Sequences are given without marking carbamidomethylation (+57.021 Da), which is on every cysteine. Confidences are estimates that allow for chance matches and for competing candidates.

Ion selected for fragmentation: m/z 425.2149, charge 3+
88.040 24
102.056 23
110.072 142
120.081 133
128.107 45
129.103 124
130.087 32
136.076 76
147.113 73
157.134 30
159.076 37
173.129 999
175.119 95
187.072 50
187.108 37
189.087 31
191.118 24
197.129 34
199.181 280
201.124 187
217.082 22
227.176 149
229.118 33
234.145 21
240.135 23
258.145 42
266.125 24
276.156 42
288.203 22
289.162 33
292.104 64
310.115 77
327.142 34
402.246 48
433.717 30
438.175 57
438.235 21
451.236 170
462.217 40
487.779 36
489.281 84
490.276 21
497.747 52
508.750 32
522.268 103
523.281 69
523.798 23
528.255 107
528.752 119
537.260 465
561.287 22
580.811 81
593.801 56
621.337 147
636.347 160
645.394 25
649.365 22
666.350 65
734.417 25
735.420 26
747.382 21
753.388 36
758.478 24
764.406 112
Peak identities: 175.119 (y1 +R); 289.162 (y2 +N); 402.246 (y3 +L); 489.281 (y4 +S); 636.347 (y5 +F); 764.406 (y6 +Q); 451.236 (y7++ +H); 508.750 (y8++ +D); 537.260 (y9++ +G); 593.801 (y10++ +L); 201.124 (b2 +SL); 258.145 (b3 +G); 747.382 (y6-NH3); 528.255 (y9-H2O++); 528.752 (y9-NH3++); 240.135 (b3-H2O); 173.129 (a2); 266.125 (internal-HQ); 310.115 (internal-GDH); 438.175 (internal-GDHQ); 88.040 (Imm-D); 110.072 (Imm-H); 120.081 (Imm-F)
Candidate: SLGDHQFSLNR
Est. probability: 99%
Mods: none
Elemental formula: C54H84N18O18
Theoretical neutral mass: 1272.6211 Da
Intensity explained: 60%
Bond coverage: 10 of 10
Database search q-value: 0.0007
Measured neutral mass: 1272.623 Da
Order not fixed by the main ion series: none

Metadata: Species listed for the study: Caenorhabditis briggsae and Pristionchus pacificus. The study tests whether the nematode GTSF-1 binds the RNA-dependent RNA polymerase RRF-3, rather than PIWI, across nematode species, and maps the binding domain. Immunoprecipitation with mass spectrometry of GTSF-1 from gravid adult lysates of C. briggsae and P. pacificus was compared with rabbit IgG control pull-downs or gtsf-1 deletion animals, with 4 biological replicates. Recorded for this sample: material: whole animals (gravid adults); genotype: wild type; treatment: IgG control (rabbit IgG); time: adult; extract: immunoprecipitation. Proteolytic enzyme: trypsin. Measured on Q Exactive Plus (HCD).